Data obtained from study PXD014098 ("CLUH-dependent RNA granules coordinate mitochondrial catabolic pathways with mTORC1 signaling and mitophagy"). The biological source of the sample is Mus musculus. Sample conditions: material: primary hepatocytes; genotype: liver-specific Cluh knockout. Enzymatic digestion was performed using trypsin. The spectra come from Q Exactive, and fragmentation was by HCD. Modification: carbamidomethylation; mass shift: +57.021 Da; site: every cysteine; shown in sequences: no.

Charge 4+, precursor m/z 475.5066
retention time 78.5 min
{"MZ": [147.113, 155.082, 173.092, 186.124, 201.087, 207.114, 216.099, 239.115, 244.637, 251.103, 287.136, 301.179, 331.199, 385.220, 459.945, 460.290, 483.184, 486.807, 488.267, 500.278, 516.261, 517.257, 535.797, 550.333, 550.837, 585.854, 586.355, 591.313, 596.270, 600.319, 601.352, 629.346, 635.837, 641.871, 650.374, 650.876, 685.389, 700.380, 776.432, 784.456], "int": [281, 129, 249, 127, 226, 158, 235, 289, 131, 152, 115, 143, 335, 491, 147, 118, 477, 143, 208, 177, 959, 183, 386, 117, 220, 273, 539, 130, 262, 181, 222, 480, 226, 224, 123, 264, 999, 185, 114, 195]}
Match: IRDMIAEASQVPKEPSK - near certain, 99%
Modified residues: none | Molecular formula: C81H139N23O27S | Theoretical neutral mass: 1897.9931 Da | Precursor error: +2.2 ppm | Cleavages seen: 10 of 16 | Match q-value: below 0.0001 | Source protein: Large ribosomal subunit protein mL62 (Mrpl58, Q8R035) | Protein positions: 154-170 | Taxon: Mus musculus | Measured neutral mass: 1897.997 Da
Explained peaks: 147.113 [y1] | 173.092 [AE-CO internal] | 201.087 [AE internal] | 216.099 [SQ internal] | 287.136 [ASQ internal] | 331.199 [y3] | 385.220 [b3] | 488.267 [a4] | 500.278 [y9^2] | 516.261 [b4] | 535.797 [y10^2] | 591.313 [y11-H2O^2] | 600.319 [y11^2] | 601.352 [a5] | 629.346 [b5] | 635.837 [y12^2] | 685.389 [y6] | 700.380 [b6] | 784.456 [y7]